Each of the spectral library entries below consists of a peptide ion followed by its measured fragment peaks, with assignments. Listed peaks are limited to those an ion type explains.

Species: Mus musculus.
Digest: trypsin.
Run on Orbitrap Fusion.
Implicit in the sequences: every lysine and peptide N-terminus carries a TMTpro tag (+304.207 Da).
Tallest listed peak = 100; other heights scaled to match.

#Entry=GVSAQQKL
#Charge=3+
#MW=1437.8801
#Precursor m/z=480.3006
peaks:
159.077, Intensität 6 <int SA>
200.103, Intensität 10 <int AQ>
305.215, Intensität 61 <tag ion>
362.237, Intensität 56 <b1>
433.311, Intensität 19 <a2>
461.306, Intensität 78 <b2>
520.342, Intensität 9 <a3>
530.328, Intensität 74 <b3-H2O>
548.338, Intensität 100 <b3>
564.406, Intensität 41 <y2>
591.380, Intensität 13 <a4>
601.365, Intensität 7 <b4-H2O>
619.376, Intensität 55 <b4>
692.466, Intensität 13 <y3>
747.435, Intensität 17 <b5>
Est. probability: 0.99

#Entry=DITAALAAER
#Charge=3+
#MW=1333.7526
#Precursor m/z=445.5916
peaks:
112.087, Intensität 3 <imm. R-NH3>
115.087, Intensität 10 <int AA-CO>
143.082, Intensität 7 <int AA>
145.098, Intensität 3 <int TA-CO>
157.134, Intensität 12 <int AL-CO>
158.093, Intensität 8 <y1-NH3>
173.092, Intensität 6 <int TA>
175.119, Intensität 44 <y1>
185.129, Intensität 12 <int AL>
201.087, Intensität 8 <int AE>
226.119, Intensität 4 <int TAA-H2O>
244.129, Intensität 2 <int TAA>
256.166, Intensität 12 <int AAL>
287.136, Intensität 10 <y2-NH3>
304.162, Intensität 7 <y2>
305.215, Intensität 4 <tag ion>
358.173, Intensität 8 <y3-NH3>
375.200, Intensität 24 <y3>
420.243, Intensität 100 <b1>
429.211, Intensität 6 <y4-NH3>
505.332, Intensität 11 <a2>
533.327, Intensität 35 <b2>
559.321, Intensität 29 <y5>
606.381, Intensität 4 <a3>
616.364, Intensität 53 <b3-H2O>
630.358, Intensität 26 <y6>
634.375, Intensität 33 <b3>
677.416, Intensität 5 <a4>
687.403, Intensität 5 <b4-H2O>
701.396, Intensität 18 <y7>
705.412, Intensität 29 <b4>
748.455, Intensität 4 <a5>
776.450, Intensität 18 <b5>
Est. probability: 0.99